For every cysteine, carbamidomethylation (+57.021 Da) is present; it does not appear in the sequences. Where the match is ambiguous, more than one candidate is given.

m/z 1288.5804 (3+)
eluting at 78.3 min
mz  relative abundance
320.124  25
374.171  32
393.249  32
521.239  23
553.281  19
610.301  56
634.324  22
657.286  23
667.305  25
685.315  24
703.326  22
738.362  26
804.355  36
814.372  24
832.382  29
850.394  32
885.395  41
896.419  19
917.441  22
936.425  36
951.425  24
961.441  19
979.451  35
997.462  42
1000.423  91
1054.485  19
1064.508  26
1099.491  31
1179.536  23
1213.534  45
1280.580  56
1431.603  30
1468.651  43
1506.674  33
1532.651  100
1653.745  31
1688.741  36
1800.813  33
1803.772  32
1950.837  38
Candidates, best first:
#1 STGLGDTAFFGPEPEFFIFDGVTW[+31.9898]NVDM[+15.9949]QGCFVK (90%)
Elemental formula: C177H247N39O55S2
Share of listed intensity explained: 84%
Bond coverage: 21 of 33
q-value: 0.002
Protein: Glutamine synthetase (glnA1, Q0K990)
Location: 120-153
Taxon: Cupriavidus necator
Measured neutral mass: 3862.719 Da
Stretches of unproven order: S1-A8, P12-E13, P14-E15, G21-V22, F32-K34
Peak identities:
* 320.124 = int TW[+31.9898]
* 374.171 = int PEF
* 393.249 = y(3)
* 521.239 = int PEFF
* 553.281 = y(4)
* 610.301 = y(5)
* 634.324 = int PEFFI
* 685.315 = b(8)-H2O
* 703.326 = b(8)
* 738.362 = y(6)
* 832.382 = b(9)-H2O
* 850.394 = b(9)
* 885.395 = y(7)
* 936.425 = y(8)-CH4SO
* 979.451 = b(10)-H2O
* 997.462 = b(10)
* 1000.423 = y(8)
* 1054.485 = b(11)
* 1099.491 = y(9)
* 1179.536 = y(19)++
* 1213.534 = y(10)
* 1280.580 = b(13)
* 1431.603 = y(11)
* 1468.651 = y(12)-CH4SO
* 1506.674 = b(15)
* 1532.651 = y(12)
* 1653.745 = b(16)
* 1688.741 = y(14)
* 1800.813 = b(17)
* 1803.772 = y(15)
* 1950.837 = y(16)

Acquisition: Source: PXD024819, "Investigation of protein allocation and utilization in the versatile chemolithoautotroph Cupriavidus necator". Sample organism: Cupriavidus necator H16. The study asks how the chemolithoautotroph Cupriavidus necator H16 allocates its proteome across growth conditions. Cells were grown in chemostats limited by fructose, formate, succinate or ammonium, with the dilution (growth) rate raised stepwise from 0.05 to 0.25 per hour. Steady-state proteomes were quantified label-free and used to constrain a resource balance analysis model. Recorded for this sample: strain: H16 (DSM 428); genome: GCA_000009285.2; material: whole cells; setting: chemostat steady state; medium: minimal medium, ammonium limitation (fructose carbon source); dilution rate: 0.20 per hour. Cleavage enzyme: trypsin. Spectra were recorded on Q Exactive HF using HCD fragmentation.